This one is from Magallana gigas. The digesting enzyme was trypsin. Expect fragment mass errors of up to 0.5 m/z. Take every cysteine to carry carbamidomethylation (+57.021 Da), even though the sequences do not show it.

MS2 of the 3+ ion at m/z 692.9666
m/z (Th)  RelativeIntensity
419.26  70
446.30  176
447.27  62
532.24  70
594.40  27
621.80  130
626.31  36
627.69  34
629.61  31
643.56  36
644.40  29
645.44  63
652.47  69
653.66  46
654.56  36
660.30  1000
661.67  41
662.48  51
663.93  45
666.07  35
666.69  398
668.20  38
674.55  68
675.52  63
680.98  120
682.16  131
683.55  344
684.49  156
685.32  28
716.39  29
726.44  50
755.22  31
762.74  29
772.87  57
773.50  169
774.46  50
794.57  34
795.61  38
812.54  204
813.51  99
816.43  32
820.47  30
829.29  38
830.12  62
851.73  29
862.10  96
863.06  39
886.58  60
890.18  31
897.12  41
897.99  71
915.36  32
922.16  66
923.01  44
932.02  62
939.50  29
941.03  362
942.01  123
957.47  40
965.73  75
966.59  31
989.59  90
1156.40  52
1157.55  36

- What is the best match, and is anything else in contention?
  {"VPSAVGDEYSDYDHMYTK": "confident"}

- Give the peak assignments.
  - 957.47: y7
- 726.44: y11^2
- 812.54: y13^2
- 862.10: y14^2
- 941.03: y16^2
- 989.59: y17^2
- 660.30: y17^3
- 626.31: b7
- 755.22: b8
- 621.80: y16-H2O^3

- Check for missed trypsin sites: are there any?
  It has none.